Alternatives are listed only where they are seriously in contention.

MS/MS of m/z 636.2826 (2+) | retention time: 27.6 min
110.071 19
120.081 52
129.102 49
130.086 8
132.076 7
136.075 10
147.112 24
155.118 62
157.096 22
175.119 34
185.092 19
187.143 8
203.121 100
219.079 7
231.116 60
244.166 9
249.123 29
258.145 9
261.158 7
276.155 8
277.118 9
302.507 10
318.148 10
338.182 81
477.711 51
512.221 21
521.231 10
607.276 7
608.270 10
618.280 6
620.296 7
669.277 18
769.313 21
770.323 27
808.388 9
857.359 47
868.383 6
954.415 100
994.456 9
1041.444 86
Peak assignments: 175.119 is y1, 338.182 is y2, 669.277 is y5, 770.323 is y6, 857.359 is y7, 954.415 is y8, 477.711 is y8++, 1041.444 is y9, 521.231 is y9++, 231.116 is b2, 318.148 is b3, 512.221 is y9-H2O++, 203.121 is a2, 157.096 is int SP-CO, 185.092 is int SP, 219.079 is int MS, 136.075 is Y immonium
Possible identities:
1. VMSPSTSEDYR [99%]
Mods: none
Elemental formula: C52H82N14O21S
Theoretical neutral mass: 1270.5500 Da
Precursor error: +0.5 ppm
Explained intensity: 65%
Cleavages seen: 7 of 10
From protein: Pyruvate dehydrogenase E1 component subunit beta (100120848, A0A7M7LM47)
Position in protein: 172-182
Organism: Nasonia vitripennis
Observed mass: 1270.551 Da
Residues the ladder does not order: V1-M2, S7-D9

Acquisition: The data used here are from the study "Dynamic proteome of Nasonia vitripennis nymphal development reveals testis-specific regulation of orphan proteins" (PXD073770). The sample derives from Nasonia vitripennis. Digestion was done with trypsin. Data were collected on Q Exactive HF.